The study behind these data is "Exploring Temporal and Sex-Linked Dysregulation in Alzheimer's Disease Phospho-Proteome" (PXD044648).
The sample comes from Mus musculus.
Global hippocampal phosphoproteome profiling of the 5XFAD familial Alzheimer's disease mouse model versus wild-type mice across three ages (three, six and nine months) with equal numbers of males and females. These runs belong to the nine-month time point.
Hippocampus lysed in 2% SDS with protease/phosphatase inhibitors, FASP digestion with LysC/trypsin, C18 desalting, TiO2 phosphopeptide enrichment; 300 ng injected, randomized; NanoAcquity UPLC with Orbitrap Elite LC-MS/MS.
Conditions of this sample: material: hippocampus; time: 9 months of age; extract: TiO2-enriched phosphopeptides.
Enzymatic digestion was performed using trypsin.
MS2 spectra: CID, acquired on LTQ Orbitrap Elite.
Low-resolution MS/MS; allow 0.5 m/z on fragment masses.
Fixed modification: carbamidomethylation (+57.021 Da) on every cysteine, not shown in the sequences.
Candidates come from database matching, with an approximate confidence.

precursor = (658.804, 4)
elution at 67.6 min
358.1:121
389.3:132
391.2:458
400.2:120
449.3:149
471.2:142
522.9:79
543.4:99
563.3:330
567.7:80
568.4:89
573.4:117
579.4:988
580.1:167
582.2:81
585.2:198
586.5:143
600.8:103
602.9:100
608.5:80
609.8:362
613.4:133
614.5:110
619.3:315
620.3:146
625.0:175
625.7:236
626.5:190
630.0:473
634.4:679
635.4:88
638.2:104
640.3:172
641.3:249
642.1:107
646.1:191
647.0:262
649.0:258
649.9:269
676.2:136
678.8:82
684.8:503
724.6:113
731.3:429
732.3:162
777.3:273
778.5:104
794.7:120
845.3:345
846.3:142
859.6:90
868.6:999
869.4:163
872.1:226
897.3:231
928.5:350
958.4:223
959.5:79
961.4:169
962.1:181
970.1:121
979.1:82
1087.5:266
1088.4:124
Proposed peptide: RQS[+79.9663]STADAPEAQHEPGITITEWK
Estimated probability: 0.40
Could also be: RQSS[+79.9663]TADAPEAQHEPGITITEWK (0.35); RQSST[+79.9663]ADAPEAQHEPGITITEWK (0.15)
Source protein: Phosphorylase b kinase regulatory subunit beta (Phkb, Q7TSH2)
Residues: 690-712
Measured neutral mass: 2631.187 Da
Fragment annotation for the first candidate: y6++ at 389.3, b8-H3PO4++ at 400.2, y9++ at 522.9, y4+ at 563.3, y15+++ at 579.4, b17+++ at 619.3, prec-H3PO4++++ at 634.4, b5+ at 640.3, y5+ at 676.2, y6+ at 777.3, b14++ or b15-H3PO4++ at 794.7, y15++ at 868.6, b16++ at 872.1, b8+ at 897.3, b17++ at 928.5, y17++ at 961.4, b18++ at 979.1